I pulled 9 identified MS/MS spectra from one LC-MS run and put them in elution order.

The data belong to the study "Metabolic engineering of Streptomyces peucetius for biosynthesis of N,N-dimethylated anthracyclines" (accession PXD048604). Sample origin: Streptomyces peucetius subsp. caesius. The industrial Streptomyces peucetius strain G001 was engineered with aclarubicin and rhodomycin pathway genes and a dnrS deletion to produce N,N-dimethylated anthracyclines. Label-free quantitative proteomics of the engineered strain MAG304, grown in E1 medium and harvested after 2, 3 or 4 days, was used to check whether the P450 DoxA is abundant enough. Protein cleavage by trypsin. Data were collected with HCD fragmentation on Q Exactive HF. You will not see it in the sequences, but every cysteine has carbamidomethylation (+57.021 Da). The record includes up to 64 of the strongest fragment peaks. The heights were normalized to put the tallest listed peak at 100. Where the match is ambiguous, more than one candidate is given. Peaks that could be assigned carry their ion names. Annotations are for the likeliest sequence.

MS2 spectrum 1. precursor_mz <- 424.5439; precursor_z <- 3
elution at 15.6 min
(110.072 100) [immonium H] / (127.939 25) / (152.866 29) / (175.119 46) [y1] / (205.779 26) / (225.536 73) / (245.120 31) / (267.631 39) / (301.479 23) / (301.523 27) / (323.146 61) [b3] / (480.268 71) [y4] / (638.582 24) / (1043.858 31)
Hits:
1) HGQGHQFPAHR, probability 0.90
Calculated monoisotopic mass: 1270.6068 Da; Precursor neutral mass: 1270.610 Da; Stretches of unproven order: H1-Q3, G4-F7, P8-H10

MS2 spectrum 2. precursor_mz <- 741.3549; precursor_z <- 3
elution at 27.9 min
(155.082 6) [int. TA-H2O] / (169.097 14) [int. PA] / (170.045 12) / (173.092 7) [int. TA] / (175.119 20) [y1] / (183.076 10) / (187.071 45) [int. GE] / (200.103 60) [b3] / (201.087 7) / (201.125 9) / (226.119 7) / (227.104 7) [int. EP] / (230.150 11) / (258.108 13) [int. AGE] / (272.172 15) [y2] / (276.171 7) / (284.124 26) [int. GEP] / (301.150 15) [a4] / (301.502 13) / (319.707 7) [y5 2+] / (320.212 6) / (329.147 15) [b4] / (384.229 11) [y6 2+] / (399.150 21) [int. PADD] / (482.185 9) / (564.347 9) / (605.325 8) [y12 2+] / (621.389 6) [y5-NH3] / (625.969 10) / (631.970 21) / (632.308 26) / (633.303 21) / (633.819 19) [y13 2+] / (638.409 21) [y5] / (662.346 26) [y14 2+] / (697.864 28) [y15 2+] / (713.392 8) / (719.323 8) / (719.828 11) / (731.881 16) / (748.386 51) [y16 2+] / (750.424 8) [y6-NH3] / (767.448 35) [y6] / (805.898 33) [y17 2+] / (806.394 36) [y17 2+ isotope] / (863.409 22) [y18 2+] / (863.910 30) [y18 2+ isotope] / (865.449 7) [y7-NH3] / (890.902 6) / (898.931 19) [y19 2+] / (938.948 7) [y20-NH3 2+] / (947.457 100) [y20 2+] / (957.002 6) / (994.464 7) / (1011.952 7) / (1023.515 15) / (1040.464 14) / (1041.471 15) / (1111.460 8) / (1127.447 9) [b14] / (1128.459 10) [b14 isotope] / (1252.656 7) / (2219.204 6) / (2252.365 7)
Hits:
1) AAGEPADDTAGGGGAAADEPLRPR, probability 0.99
Calculated monoisotopic mass: 2221.0360 Da; Precursor neutral mass: 2221.043 Da; Stretches of unproven order: A1-G3, A15-D18, P20-R22

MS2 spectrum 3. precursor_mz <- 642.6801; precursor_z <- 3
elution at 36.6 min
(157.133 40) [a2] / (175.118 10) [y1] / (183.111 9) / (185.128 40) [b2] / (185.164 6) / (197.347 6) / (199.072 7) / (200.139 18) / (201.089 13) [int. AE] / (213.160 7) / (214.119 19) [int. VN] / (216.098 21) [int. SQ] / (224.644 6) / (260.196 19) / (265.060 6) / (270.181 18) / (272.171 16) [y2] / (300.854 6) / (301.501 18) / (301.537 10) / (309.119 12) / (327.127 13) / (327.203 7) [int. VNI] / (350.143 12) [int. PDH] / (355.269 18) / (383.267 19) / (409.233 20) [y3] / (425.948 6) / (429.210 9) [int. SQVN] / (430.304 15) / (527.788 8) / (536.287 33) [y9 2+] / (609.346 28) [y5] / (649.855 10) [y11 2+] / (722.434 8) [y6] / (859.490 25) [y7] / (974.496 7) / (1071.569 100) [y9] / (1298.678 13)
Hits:
1) IAESQVNIPDHITVHPR, probability 0.99
Calculated monoisotopic mass: 1925.0119 Da; Precursor neutral mass: 1925.018 Da; Stretches of unproven order: I1-A2, E3-V6, N7-I8, P9-D10, T13-V14

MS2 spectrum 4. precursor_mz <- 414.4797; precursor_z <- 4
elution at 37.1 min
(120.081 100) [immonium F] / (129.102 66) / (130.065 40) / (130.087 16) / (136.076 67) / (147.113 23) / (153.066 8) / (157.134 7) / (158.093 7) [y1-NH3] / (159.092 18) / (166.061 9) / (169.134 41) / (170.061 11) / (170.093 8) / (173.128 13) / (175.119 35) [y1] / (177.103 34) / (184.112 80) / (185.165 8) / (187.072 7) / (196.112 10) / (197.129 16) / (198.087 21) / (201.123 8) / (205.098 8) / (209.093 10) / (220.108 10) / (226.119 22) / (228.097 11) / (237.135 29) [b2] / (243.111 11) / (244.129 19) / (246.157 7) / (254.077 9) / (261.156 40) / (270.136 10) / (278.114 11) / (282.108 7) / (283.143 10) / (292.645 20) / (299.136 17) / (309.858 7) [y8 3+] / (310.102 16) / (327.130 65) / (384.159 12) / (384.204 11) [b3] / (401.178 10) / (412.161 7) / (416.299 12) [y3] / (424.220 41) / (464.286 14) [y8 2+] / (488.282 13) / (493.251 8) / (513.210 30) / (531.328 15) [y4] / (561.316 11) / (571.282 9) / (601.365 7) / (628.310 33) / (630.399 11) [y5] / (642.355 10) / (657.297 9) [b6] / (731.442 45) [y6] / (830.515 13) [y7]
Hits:
1) VHFSADAPVTVDKLR, probability 0.99
Calculated monoisotopic mass: 1653.8839 Da; Precursor neutral mass: 1653.890 Da; Stretches of unproven order: V1-H2, S4-D6, K13-L14

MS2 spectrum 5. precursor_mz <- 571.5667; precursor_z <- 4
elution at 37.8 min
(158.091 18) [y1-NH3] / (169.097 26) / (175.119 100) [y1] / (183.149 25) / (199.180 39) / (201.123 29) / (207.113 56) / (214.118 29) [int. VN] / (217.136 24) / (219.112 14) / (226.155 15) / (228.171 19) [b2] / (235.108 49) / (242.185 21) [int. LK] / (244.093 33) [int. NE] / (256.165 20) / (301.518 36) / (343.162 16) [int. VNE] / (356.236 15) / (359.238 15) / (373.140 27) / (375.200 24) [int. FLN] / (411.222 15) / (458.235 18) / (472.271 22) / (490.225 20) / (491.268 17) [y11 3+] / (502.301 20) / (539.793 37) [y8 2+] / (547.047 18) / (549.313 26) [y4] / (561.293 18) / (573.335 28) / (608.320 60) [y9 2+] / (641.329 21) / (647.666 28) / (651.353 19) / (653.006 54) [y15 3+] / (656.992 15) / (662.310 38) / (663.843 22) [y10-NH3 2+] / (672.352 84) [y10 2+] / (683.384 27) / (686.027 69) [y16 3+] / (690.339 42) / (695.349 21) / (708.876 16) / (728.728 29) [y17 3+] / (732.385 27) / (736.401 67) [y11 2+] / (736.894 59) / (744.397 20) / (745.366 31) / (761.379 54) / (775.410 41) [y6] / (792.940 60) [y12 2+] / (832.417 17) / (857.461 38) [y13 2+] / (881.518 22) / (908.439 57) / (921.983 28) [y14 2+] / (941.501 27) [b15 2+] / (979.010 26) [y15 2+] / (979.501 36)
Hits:
1) VKVNEELKQHFRPEFLNR, probability 0.99
Calculated monoisotopic mass: 2282.2284 Da; Precursor neutral mass: 2282.238 Da; Stretches of unproven order: F11-R12, P13-E14, L16-N17

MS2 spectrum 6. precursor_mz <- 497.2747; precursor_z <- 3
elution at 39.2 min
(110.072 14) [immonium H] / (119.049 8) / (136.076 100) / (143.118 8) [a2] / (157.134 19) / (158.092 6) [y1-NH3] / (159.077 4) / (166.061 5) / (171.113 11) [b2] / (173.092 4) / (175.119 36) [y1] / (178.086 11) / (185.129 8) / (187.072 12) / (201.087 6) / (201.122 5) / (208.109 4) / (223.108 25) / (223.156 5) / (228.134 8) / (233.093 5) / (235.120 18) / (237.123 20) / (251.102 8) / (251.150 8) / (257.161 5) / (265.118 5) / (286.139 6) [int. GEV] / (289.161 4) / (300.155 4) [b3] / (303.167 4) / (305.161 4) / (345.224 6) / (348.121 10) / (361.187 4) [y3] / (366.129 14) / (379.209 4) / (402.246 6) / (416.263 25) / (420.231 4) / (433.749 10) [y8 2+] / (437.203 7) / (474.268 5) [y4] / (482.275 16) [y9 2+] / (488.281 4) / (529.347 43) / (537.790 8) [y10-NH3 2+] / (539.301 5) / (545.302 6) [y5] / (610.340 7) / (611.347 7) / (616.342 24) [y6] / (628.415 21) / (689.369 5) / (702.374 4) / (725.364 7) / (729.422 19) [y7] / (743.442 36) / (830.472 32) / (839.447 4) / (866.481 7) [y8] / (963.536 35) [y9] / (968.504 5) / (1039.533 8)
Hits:
1) LGEVQPHLAALADR, probability 0.99
Calculated monoisotopic mass: 1488.8049 Da; Precursor neutral mass: 1488.802 Da; Stretches of unproven order: L1-G2, V4-Q5, A12-D13

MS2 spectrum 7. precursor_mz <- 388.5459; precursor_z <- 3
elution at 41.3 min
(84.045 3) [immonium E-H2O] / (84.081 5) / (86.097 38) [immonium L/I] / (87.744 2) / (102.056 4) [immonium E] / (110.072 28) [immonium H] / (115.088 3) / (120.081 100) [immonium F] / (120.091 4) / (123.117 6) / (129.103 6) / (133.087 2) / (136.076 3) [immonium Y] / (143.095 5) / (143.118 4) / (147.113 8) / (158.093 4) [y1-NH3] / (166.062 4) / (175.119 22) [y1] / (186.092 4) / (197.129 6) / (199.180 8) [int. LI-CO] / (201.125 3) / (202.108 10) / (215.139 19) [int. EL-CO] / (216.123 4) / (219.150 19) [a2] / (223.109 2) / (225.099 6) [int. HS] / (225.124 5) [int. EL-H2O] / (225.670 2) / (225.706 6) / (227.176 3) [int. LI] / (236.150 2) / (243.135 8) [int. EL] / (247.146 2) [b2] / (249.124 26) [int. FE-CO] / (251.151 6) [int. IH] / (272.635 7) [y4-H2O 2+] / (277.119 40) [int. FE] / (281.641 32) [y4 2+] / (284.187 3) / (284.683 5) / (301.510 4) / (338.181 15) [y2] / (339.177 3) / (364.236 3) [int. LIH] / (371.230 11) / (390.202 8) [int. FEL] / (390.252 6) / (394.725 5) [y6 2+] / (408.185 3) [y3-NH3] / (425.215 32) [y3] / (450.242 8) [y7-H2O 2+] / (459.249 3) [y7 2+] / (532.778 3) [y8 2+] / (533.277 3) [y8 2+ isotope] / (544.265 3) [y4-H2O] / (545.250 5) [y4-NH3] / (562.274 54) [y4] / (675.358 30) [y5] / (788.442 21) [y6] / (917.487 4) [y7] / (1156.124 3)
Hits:
1) VFELIHSYR, probability 0.99
Calculated monoisotopic mass: 1162.6135 Da; Precursor neutral mass: 1162.616 Da; Stretches of unproven order: none

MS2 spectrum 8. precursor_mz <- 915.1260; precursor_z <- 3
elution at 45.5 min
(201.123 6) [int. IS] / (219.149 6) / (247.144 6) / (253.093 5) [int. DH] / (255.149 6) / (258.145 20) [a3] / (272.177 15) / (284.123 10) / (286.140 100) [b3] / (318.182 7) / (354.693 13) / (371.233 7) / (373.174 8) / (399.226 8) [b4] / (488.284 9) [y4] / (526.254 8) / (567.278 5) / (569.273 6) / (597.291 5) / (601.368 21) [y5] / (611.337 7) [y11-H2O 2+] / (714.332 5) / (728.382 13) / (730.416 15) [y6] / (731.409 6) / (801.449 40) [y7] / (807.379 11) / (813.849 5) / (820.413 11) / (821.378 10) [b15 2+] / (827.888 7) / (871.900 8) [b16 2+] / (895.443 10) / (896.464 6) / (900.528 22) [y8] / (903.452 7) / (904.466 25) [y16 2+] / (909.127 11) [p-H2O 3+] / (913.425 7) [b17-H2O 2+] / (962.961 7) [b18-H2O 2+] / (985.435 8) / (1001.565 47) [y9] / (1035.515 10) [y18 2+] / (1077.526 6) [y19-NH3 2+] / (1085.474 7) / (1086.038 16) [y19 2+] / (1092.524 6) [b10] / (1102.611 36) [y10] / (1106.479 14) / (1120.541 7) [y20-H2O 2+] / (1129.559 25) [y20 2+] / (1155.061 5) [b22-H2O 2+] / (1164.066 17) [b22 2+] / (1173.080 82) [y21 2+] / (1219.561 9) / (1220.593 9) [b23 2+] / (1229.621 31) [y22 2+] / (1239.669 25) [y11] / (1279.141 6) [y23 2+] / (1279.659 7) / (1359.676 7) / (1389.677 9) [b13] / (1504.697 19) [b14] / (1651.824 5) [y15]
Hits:
1) GEVISSTFDRPAEDHTTVAELAIER, probability 0.99
Calculated monoisotopic mass: 2742.3461 Da; Precursor neutral mass: 2742.356 Da; Stretches of unproven order: G1-E2, F8-D9, P11-E13, E24-R25

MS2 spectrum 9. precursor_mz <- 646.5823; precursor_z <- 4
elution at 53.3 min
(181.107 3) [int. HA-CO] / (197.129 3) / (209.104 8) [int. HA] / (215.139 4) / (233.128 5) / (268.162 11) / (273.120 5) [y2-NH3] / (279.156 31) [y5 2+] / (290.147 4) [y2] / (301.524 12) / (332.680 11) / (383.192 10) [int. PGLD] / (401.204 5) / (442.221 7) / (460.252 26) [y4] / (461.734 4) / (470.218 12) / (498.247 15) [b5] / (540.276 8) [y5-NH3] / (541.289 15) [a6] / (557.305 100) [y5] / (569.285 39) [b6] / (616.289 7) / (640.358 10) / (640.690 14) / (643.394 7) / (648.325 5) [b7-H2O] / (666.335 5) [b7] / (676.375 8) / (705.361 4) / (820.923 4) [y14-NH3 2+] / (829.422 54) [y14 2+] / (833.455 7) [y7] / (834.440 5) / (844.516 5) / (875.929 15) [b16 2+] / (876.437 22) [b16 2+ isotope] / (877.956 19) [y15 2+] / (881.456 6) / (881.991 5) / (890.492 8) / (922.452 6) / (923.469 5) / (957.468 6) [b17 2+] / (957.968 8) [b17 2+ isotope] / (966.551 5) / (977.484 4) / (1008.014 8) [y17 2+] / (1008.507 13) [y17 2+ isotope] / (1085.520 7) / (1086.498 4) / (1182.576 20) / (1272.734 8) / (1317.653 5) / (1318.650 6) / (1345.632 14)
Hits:
1) VGGFHAPYPPARLEEEYLPGLDR, probability 0.90
Calculated monoisotopic mass: 2582.2918 Da; Precursor neutral mass: 2582.300 Da; Stretches of unproven order: V1-H5, P10-E16, G20-L21, D22-R23